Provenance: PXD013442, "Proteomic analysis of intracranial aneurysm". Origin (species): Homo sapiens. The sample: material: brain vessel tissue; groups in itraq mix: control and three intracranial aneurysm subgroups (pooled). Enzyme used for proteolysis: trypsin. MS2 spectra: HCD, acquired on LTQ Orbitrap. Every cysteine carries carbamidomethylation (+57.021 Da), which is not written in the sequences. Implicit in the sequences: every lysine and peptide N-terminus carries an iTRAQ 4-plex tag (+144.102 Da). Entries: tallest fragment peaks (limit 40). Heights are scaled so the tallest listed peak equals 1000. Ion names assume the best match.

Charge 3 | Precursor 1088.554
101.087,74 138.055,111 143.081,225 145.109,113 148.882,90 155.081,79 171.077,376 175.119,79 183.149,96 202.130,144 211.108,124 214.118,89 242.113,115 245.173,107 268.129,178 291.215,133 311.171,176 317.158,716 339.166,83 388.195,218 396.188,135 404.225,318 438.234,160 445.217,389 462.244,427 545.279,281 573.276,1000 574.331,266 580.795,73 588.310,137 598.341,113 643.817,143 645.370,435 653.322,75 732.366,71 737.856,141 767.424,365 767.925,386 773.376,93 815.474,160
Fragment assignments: none
Call: no peptide assigned
Neutral mass: 3262.640 Da